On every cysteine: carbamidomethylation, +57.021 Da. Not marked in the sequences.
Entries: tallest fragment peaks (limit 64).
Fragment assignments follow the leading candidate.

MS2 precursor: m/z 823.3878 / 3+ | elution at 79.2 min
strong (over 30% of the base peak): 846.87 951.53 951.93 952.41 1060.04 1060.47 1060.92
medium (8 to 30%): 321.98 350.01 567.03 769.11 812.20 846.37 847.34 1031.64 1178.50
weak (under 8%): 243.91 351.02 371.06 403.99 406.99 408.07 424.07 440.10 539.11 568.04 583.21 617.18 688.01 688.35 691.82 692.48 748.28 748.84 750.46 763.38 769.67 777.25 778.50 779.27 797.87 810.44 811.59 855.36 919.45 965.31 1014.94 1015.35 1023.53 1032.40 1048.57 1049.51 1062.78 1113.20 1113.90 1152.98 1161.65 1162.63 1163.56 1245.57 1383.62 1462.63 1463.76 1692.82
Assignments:
y19++	1060.47
y17++	951.93
y15++	846.87
y18++	1031.64
b2	350.01
b4	567.03
a2	321.98
y20+++	769.11
b6	777.25
y4	440.10
b4 M+1	568.04
b17++	1014.94
b2 M+1	351.02
b3	406.99
y12++	691.82
y8	855.36
y13++	748.28
y2	243.91
y14++	797.87
b11	1383.62
b16++	965.31
ID: YWGCPIPVIHCDDCGVVPVPK
How sure: confident, 99%
Modified residues: only the fixed ones
Molecular formula: C111H166N28O30S3
Error: -2.9 ppm
Explained intensity: 43%
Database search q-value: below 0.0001

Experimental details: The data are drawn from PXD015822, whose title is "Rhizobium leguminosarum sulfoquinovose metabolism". This sample is of Rhizobium cf. leguminosarum origin. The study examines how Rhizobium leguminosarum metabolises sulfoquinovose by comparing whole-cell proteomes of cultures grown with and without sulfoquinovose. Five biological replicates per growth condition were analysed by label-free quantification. Conditions of this sample: material: whole cell lysate; treatment: sulfoquinovose. The peptides come from proteins digested with trypsin. For these measurements the instrument was LTQ Orbitrap Elite and fragmentation was done by CID. Fragment masses are of low resolution, good to about 0.5 m/z.